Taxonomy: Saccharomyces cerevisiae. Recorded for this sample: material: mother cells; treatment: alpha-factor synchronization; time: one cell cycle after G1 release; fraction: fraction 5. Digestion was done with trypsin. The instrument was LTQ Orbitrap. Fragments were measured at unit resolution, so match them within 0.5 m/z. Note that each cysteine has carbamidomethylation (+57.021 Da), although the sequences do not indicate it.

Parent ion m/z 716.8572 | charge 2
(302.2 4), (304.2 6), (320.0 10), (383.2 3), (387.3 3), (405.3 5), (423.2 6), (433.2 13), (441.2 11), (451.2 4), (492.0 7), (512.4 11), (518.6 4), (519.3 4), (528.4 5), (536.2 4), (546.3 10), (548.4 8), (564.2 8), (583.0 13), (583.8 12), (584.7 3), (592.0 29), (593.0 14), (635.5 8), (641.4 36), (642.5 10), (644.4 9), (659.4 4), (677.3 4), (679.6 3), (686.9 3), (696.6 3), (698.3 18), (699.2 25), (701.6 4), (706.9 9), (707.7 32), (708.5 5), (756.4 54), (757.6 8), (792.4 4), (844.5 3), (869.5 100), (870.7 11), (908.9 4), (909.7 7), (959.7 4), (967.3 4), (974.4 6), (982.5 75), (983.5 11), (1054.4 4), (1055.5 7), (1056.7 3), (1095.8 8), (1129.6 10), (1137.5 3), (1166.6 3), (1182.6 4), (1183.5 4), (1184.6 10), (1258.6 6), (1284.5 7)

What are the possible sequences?
YSSIIIDEAHER - high, 99%

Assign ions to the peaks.
304.2 y2, 433.2 b4-H2O, 441.2 y3, 451.2 b4, 492.0 y8++, 512.4 y4, 546.3 b5-H2O, 548.4 y9++, 564.2 b5, 583.0 y10-H2O++, 592.0 y10++, 635.5 y11++, 641.4 y5, 642.5 y5 iso1, 659.4 b6-H2O, 677.3 b6, 707.7 prec-H2O++, 756.4 y6, 792.4 b7, 869.5 y7, 870.7 y7 iso1, 982.5 y8, 983.5 y8 iso1, 1129.6 b10, 1182.6 y10, 1258.6 b11

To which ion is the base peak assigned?
m/z 869.5 is identified as y7, representing the last 7 residues (IDEAHER), charge 1+.

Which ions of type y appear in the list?
y2, y3, y4, y5, y6, y7, y8, y9, y10 and y11.